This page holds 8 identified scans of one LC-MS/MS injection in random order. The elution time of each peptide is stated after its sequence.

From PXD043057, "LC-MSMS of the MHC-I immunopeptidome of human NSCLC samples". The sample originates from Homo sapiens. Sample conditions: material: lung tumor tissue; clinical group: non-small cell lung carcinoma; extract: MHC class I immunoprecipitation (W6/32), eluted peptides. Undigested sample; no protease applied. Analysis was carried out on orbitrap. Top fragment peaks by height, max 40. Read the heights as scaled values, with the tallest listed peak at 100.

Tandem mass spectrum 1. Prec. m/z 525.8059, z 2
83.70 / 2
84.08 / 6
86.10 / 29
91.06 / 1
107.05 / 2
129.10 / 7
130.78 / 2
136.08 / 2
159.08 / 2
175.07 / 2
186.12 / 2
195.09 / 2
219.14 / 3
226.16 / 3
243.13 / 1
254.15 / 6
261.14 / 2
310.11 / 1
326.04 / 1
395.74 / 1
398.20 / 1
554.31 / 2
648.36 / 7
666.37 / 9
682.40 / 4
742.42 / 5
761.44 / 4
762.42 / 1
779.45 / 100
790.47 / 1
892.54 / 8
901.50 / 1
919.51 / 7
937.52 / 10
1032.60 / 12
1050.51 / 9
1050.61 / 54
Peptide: GTIPKRHEL (0.99)
Identified fragments: y2 (261.14), y3 (398.20), y4 (554.31), y5 (682.40), y6 (779.45), y7 (892.54), b2 (159.08), b7 (790.47), b7^2 (395.74), b8 (919.51), y2-H2O (243.13), y6-H2O (761.44), y6-NH3 (762.42), b3-H2O (254.15), b8-H2O (901.50), precursor (1050.61), int(PK) (226.16), int(PKRHE) (648.36), immonium K-NH3 (84.08), immonium L/I (86.10)
Eluted at 26.5 min

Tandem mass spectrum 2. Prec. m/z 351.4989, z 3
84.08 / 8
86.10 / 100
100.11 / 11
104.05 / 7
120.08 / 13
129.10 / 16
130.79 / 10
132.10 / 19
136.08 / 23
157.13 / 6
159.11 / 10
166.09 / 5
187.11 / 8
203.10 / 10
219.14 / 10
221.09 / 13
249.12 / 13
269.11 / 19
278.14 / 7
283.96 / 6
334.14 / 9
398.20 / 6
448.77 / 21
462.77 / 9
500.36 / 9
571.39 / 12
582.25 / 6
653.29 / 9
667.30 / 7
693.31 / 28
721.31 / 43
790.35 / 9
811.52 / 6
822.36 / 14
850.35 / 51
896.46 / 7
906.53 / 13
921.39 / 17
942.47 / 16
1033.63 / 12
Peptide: MHIDSHEAL (0.98)
Identified fragments: y1 (132.10), b2 (269.11), b6 (721.31), b7 (850.35), b8 (921.39), y6-H2O (653.29), a6 (693.31), a7 (822.36), immonium L/I (86.10), immonium M (104.05)
Eluted at 44.5 min

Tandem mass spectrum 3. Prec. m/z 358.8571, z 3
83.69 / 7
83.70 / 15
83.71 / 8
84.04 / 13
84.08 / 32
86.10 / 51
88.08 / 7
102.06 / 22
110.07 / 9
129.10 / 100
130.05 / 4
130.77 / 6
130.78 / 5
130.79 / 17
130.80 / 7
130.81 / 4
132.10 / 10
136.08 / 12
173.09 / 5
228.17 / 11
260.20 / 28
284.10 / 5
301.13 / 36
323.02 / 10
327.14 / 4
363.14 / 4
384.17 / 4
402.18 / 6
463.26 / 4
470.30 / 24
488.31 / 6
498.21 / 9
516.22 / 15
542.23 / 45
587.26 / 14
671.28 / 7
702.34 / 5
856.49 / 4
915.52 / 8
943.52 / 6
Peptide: YHTNAEVKL (0.99)
Identified fragments: y1 (132.10), y2 (260.20), y4 (488.31), b2 (301.13), b3 (402.18), b4 (516.22), b5 (587.26), y4-H2O (470.30), b3-H2O (384.17), b4-H2O (498.21), immonium E-H2O (84.04), immonium K-NH3 (84.08), immonium L/I (86.10), immonium E (102.06), immonium H (110.07), immonium Y (136.08)
Eluted at 43.8 min

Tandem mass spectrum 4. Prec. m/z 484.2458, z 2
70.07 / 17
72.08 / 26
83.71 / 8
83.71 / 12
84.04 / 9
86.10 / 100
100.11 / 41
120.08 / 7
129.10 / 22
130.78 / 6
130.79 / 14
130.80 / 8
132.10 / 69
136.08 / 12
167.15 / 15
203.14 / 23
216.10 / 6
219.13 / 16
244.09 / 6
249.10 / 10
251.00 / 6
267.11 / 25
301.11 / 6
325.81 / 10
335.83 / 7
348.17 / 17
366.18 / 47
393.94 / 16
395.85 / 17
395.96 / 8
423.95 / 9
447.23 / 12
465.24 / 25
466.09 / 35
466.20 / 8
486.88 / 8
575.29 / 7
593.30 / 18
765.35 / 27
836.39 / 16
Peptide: EHVVQGDAL (0.99)
Identified fragments: y1 (132.10), y2 (203.14), b2 (267.11), b3 (366.18), b4 (465.24), b5 (593.30), b7 (765.35), b8 (836.39), b2-H2O (249.10), b3-H2O (348.17), b4-H2O (447.23), b5-H2O (575.29), int(GDA) (244.09), int(QGD) (301.11), immonium V (72.08), immonium E-H2O (84.04), immonium L/I (86.10)
Eluted at 39.6 min

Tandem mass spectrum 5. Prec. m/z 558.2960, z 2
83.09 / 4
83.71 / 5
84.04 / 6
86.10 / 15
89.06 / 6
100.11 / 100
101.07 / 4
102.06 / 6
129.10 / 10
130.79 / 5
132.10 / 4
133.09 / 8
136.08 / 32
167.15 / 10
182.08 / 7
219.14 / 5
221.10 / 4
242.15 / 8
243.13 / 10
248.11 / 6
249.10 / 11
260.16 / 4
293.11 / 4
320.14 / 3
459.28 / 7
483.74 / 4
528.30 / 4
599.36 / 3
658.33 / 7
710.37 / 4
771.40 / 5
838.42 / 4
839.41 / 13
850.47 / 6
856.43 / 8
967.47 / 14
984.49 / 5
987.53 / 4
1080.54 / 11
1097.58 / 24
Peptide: QHAKVYEQL (0.99)
Identified fragments: y1 (132.10), y2 (260.16), y7 (850.47), y8 (987.53), b7 (856.43), b8 (984.49), y2-H2O (242.15), y2-NH3 (243.13), b2-H2O (248.11), b2-NH3 (249.10), b3-NH3 (320.14), b6-NH3 (710.37), b7-H2O (838.42), b7-NH3 (839.41), b8-NH3 (967.47), b8-H2O^2 (483.74), a1 (101.07), immonium E-H2O (84.04), immonium L/I (86.10), immonium E (102.06), immonium Y (136.08)
Eluted at 40.1 min

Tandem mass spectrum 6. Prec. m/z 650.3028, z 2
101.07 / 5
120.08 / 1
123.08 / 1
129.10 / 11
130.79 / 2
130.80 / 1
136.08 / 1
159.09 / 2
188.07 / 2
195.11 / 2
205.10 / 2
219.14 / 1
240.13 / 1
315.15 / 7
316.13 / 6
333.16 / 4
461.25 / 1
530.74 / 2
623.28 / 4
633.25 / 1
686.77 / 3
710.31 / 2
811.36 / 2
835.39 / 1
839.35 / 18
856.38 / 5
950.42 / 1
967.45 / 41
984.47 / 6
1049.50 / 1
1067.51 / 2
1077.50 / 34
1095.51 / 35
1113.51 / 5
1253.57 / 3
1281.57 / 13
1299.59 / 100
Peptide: RSYSESEKQW (0.99)
Identified fragments: y1 (205.10), y2 (333.16), y3 (461.25), b5 (623.28), b6 (710.31), b7 (839.35), b8 (967.45), b9 (1095.51), y2-H2O (315.15), y2-NH3 (316.13), b8-NH3 (950.42), b9-H2O (1077.50), a7 (811.36), a9 (1067.51), precursor (1299.59), immonium Q (101.07), immonium Y (136.08), immonium W (159.09)
Eluted at 35.9 min

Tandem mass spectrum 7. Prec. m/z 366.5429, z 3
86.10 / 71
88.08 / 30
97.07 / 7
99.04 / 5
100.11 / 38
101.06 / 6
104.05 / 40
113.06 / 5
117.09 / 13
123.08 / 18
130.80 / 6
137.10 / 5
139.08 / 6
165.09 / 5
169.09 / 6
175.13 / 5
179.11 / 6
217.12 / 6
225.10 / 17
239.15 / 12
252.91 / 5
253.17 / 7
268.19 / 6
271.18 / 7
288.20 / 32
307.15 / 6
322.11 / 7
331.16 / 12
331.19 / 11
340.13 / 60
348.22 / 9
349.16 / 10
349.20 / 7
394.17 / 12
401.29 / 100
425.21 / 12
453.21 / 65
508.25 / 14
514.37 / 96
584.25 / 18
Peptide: SHDLMLLRL (0.99)
Identified fragments: y2 (288.20), y3 (401.29), y4 (514.37), b2 (225.10), b3 (340.13), b4 (453.21), b5 (584.25), y2-NH3 (271.18), b3-H2O (322.11), a4 (425.21), immonium L/I (86.10), immonium M (104.05)
Eluted at 80.2 min

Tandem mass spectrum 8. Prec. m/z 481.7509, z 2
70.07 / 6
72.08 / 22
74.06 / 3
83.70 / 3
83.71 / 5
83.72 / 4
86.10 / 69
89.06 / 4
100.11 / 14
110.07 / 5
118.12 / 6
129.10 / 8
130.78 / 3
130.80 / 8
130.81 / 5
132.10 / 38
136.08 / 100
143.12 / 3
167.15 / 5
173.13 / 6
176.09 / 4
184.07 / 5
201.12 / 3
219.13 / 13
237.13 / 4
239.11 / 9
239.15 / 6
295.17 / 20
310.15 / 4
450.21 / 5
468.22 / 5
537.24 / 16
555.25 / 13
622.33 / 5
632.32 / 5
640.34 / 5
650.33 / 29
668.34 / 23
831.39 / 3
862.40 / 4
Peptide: THASASLYL (0.99)
Identified fragments: y1 (132.10), y2 (295.17), b2 (239.11), b3 (310.15), b5 (468.22), b6 (555.25), b7 (668.34), b8 (831.39), b5-H2O (450.21), b6-H2O (537.24), b7-H2O (650.33), a1 (74.06), a7 (640.34), int(SL-CO) (173.13), int(SL) (201.12), immonium L/I (86.10), immonium H (110.07), immonium Y (136.08)
Eluted at 59.9 min